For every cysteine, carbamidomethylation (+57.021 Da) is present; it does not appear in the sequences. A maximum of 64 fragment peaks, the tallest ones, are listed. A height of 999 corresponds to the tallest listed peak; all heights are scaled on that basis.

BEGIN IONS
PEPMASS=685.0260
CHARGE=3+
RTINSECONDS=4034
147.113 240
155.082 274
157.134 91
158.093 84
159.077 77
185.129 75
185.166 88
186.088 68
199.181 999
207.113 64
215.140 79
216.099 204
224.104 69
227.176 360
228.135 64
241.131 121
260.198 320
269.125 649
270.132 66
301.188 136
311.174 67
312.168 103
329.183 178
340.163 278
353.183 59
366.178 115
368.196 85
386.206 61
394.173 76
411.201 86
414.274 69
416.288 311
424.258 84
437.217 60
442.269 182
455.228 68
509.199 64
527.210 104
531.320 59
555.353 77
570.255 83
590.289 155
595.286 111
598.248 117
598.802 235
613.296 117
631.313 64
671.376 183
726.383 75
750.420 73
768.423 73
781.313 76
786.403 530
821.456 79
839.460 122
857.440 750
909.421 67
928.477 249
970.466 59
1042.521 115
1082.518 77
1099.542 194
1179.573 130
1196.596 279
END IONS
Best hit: LITGGLGSSAPGNAAN[Ammonia-loss]GTDGVLK (more likely than not, 75%) / none of these (less likely, 25%)
Observed mass: 2052.056 Da
Ions assigned: 147.11: y1 | 155.08: int. PG | 158.09: int. NA-28 | 159.08: int. TG | 186.09: int. NA | 199.18: a2 | 215.14: int. IT | 216.10: int. TGG | 227.18: b2 | 228.14: int. GGL | 260.20: y2 | 269.13: int. PGN | 329.18: int. ITGG | 340.16: int. APGN | 411.20: int. PGNAA | 414.27: a5 | 416.29: y4 | 424.26: b5-18 | 442.27: b5 | 531.32: y5 | 555.35: b6 | 590.29: y13-17^2+ | 598.80: y13^2+ | 671.38: y7-18 | 768.42: b9-18 | 786.40: y8 | 839.46: b10-18 | 857.44: y9 | 928.48: y10 | 1042.52: y11 | 1082.52: y12-17 | 1099.54: y12 | 1179.57: y13-17 | 1196.60: y13

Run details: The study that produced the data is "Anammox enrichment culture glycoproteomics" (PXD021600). The study covers Candidatus Kuenenia stuttgartensis and Candidatus Brocadia sapporoensis. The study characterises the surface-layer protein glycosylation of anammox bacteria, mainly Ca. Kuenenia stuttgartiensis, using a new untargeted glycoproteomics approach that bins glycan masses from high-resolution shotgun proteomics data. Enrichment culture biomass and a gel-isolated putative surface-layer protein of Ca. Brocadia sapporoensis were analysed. Sample details: material: enrichment culture biomass. Protein cleavage by trypsin. Tandem mass spectra were obtained on Q Exactive by means of HCD fragmentation.